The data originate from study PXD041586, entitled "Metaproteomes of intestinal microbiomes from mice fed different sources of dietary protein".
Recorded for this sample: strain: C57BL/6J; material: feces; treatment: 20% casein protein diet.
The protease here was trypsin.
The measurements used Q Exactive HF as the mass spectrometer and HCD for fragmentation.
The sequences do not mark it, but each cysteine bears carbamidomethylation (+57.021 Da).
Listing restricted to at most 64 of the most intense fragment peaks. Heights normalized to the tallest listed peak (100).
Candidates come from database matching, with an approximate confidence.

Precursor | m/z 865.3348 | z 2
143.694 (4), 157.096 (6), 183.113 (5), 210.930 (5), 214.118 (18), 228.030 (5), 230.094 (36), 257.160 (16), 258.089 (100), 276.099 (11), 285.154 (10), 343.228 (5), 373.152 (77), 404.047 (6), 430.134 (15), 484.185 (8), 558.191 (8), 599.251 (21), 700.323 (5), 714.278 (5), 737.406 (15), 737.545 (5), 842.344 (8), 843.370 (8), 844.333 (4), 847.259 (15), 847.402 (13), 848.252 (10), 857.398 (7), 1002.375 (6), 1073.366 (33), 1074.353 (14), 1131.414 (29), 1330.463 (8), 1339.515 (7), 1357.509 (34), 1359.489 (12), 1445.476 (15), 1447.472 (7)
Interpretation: VGGAPGCDQCEPEPCP
Probability: 0.99
Alternatives: nothing close
Mods: only the fixed ones | Molecular formula: C68H104N20O27S3 | Backbone bonds with an ion: 10 of 15 | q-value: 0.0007 | From protein: Mucin-2 (Fcgbp, E9Q9C6) | Location: 1814-1829 | Cleavage: one end was not made by the enzyme
Interpreted peaks: y2-H2O+ = 258.089, y3+ = 373.152, b13+ = 1357.509, b11+ = 1131.414, b7+ = 599.251, b3+ = 214.118, a4+ = 257.160, internal PGCD = 430.134, y2+ = 276.099, b4+ = 285.154, y11-H2O+ = 1330.463, internal PGCDQ = 558.191, y4-H2O+ = 484.185, b9+ = 842.344, b13-H2O+ = 1339.515, b2+ = 157.096, b10+ = 1002.375, b8+ = 714.278